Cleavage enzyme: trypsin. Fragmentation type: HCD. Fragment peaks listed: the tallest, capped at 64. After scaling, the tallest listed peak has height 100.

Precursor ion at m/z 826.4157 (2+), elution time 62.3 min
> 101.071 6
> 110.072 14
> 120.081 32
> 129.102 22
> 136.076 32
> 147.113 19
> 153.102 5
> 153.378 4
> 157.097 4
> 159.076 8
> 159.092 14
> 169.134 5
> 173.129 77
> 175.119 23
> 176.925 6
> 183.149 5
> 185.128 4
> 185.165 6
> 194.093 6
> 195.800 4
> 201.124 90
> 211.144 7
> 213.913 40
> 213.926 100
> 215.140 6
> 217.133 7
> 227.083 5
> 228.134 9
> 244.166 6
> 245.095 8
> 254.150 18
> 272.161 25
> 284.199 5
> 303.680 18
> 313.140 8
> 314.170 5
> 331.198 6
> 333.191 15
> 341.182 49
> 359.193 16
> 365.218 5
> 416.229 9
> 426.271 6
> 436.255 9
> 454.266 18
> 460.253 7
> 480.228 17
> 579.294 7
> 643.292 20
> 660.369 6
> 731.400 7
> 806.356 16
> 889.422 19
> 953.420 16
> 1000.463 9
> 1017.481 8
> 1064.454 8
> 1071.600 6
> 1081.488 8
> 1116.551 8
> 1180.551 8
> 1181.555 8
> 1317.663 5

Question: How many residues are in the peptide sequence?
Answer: 13 residues.

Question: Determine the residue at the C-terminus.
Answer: Lysine [K].

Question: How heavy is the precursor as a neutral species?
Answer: Subtract 1.00728 from the m/z and multiply the result by 2: 1650.817 Da.

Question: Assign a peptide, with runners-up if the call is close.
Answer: SLASIVQFYYM[Oxidation]WK
Confidence: 99%

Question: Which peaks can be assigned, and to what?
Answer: 101.07 [Imm-Q], 120.08 [Imm-F], 129.10 [y1-H2O], 136.08 [Imm-Y], 147.11 [y1], 159.08 [internal-AS], 159.09 [Imm-W], 173.13 [a2], 185.13 [internal-LA], 201.12 [b2], 228.13 [internal-VQ], 244.17 [a3], 254.15 [b3-H2O], 272.16 [b3], 331.20 [a4], 333.19 [y2], 341.18 [b4-H2O], 359.19 [b4], 416.23 [y3-CH4SO], 454.27 [b5-H2O], 480.23 [y3], 579.29 [y4-CH4SO], 643.29 [y4], 806.36 [y5], 889.42 [y6-CH4SO], 953.42 [y6], 1017.48 [y7-CH4SO], 1064.45 [y7-NH3], 1081.49 [y7], 1116.55 [y8-CH4SO], 1180.55 [y8], 1181.56 [y8 13C]

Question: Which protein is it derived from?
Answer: Metastasis-associated protein MTA2 (MTA2, O94776, Homo sapiens), residues 299 to 311.